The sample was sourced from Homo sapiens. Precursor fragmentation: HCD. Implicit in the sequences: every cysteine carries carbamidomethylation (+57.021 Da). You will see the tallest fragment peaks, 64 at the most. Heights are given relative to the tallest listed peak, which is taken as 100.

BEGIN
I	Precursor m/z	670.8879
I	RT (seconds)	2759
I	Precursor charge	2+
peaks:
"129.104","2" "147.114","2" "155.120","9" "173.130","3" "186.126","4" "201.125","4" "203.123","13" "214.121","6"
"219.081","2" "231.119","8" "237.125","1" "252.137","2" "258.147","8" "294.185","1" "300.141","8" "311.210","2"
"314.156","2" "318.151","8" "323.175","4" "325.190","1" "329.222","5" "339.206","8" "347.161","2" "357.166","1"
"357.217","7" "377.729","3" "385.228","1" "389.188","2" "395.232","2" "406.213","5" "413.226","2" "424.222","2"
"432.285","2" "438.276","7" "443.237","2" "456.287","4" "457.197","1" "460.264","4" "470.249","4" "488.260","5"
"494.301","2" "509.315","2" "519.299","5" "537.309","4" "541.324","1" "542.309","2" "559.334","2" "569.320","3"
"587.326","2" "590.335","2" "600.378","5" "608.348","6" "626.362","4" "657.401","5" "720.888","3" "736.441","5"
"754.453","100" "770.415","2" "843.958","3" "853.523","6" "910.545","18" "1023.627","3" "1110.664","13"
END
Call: VMSLGVPGPATLAK
Confidence: 0.99
Precursor error: +5.9 ppm; Bonds covered: 9 of 13; Precursor neutral mass: 1339.761 Da
Ion assignments: 147.11 is y1, 432.29 is y4, 600.38 is y6, 657.40 is y7, 754.45 is y8, 377.73 is y8++, 853.52 is y9, 910.55 is y10, 1023.63 is y11, 1110.66 is y12, 231.12 is b2, 318.15 is b3, 488.26 is b5, 587.33 is b6, 129.10 is y1-H2O, 201.13 is y2-NH3, 736.44 is y8-H2O, 300.14 is b3-H2O, 413.23 is b4-H2O, 470.25 is b5-H2O, 569.32 is b6-H2O, 203.12 is a2, 460.26 is a5, 559.33 is a6, 219.08 is int(MS), 252.14 is int(PGP), 258.15 is int(SLG), 323.18 is int(PGPA), 357.22 is int(SLGV), 389.19 is int(MSLG), 424.22 is int(PGPAT), 537.31 is int(PGPATL)